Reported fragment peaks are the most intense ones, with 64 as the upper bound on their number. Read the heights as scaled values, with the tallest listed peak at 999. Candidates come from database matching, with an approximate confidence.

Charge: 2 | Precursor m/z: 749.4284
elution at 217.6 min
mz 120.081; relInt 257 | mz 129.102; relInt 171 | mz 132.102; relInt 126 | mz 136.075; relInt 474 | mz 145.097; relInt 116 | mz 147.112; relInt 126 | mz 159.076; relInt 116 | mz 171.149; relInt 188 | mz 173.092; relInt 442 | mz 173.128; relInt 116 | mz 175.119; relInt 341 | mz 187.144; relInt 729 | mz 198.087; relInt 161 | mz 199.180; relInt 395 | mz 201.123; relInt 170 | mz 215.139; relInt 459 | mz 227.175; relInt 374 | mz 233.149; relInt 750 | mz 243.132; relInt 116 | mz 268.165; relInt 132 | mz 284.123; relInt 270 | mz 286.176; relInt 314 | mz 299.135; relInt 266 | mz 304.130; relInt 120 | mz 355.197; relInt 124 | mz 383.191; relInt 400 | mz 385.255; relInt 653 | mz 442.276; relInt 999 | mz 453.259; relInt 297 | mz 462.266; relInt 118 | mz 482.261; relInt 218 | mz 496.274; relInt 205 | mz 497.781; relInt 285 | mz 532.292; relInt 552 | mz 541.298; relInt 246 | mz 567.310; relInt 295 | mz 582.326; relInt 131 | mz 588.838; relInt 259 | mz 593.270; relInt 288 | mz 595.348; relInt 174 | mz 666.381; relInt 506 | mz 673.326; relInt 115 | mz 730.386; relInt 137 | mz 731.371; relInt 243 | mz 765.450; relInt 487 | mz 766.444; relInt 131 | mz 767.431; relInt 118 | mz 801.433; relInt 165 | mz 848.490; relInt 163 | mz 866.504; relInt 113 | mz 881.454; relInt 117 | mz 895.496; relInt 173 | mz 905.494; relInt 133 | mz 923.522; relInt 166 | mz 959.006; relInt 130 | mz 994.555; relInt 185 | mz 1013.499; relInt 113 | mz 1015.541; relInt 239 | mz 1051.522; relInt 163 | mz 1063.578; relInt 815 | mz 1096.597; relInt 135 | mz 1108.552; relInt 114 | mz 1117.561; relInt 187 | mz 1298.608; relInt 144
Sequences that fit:
#1 VPADVLAVTGASIATL: 99%
PTMs: none
Elemental formula: C67H116N16O22
Theoretical neutral mass: 1496.8450 Da
Error: -1.8 ppm
Explained intensity: 35%
Bonds covered: 11 of 15
Measured neutral mass: 1496.842 Da
Peptide ends: one end was not made by the enzyme
Interpreted peaks: 1063.58 = b12-H2O | 233.15 = y2 | 666.38 = b7 | 765.45 = b8 | 215.14 = y2-H2O | 383.19 = b4 | 286.18 = y3-H2O | 567.31 = internal PADVLA | 284.12 = internal PAD | 482.26 = b5 | 496.27 = internal PADVL | 994.56 = b11 | 595.35 = b6 | 923.52 = b10 | 848.49 = b9-H2O | 268.17 = b3 | 132.10 = y1 | 355.20 = a4 | 866.50 = b9

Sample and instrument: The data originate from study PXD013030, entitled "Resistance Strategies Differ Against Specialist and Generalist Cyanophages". Sample details: organism: Synechococcus; treatment: uninfected. Digestion protease: trypsin. Fragmentation by HCD; spectra measured on Q Exactive.